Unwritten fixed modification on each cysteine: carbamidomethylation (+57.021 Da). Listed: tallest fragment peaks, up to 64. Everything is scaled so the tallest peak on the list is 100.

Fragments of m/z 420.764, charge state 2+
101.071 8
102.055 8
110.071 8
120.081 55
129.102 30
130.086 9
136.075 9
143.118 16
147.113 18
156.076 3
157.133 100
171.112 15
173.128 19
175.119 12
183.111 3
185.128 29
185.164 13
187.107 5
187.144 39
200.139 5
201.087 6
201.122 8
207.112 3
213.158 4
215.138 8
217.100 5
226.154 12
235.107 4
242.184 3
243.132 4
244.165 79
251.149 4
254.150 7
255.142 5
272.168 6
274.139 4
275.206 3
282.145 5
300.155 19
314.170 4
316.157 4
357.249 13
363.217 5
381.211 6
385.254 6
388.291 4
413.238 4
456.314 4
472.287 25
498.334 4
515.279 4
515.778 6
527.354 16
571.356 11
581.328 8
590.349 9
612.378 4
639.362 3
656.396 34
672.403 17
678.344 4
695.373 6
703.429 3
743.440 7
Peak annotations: y(1) 147.113 | y(2) 244.165 | y(3) 357.249 | y(4) 456.314 | y(5) 527.354 | y(6) 656.396 | b(2) 185.128 | b(3) 314.170 | y(1)-H2O 129.102 | y(1)-NH3 130.086 | y(2)-H2O 226.154 | a(2) 157.133 | int(EAV-H2O) 282.145 | int(EAV) 300.155 | int(IEAV) 413.238 | immonium E 102.055
Best hit: AIEAVLPK (0.50) or ALEAVLPK (0.50)

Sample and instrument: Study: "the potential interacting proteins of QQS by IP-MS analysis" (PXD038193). The biological source of the sample is Arabidopsis thaliana. Sample details: material: anthers; time: flower stage 12-15; genotype: wild type; extract: anti-FLAG immunoprecipitation. Proteins were cut into peptides with trypsin. Fragment spectra were generated by HCD and measured on LTQ.